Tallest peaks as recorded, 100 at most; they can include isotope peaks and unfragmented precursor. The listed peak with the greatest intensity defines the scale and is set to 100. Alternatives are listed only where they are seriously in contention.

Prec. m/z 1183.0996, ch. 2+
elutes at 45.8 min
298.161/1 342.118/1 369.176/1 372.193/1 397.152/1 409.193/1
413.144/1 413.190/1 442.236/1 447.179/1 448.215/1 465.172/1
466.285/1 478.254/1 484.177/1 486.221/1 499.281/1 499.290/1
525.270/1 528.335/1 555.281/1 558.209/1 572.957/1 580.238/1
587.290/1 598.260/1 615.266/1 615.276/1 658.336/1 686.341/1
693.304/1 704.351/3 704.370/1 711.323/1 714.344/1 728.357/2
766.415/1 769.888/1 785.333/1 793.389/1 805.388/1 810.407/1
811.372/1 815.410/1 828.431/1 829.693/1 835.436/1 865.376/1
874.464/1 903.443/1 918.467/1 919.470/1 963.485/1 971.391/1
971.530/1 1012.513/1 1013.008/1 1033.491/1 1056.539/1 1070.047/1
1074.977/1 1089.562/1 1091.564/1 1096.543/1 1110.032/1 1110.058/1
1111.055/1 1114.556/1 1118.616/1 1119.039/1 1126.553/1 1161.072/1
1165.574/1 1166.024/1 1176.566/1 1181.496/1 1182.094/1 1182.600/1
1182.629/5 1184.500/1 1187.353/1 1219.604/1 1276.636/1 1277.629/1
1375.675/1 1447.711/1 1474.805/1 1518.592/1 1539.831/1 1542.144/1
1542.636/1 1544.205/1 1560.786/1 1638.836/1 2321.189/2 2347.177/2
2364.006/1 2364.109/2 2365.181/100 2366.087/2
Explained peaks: 478.254 is y4, 615.276 is b7, 658.336 is b13-NH3^2, 686.341 is y6-H2O, 704.351 is y6, 711.323 is b8-NH3, 728.357 is b8, 769.888 is y13^2, 805.388 is y7, 810.407 is b9-NH3, 918.467 is y8, 919.470 is y8 isotope, 1033.491 is y9, 1089.562 is b11, 1110.032 is b21^2, 1276.636 is y11, 1277.629 is y11 isotope, 1375.675 is y12, 1447.711 is b14, 1560.786 is b15, 2365.181 is precursor
Peptide matches:
1. GGDISNAIVYVDKDLTPETTEK [possible]
Precursor neutral mass: 2364.185 Da

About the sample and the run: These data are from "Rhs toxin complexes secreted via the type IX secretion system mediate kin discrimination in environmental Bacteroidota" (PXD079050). The material is from Chryseobacterium nematophagum. Experimental condition: material: culture supernatant (secreted proteins); time: overnight culture; extract: TCA precipitation. The peptides result from digestion with trypsin. Instrument: timsTOF HT.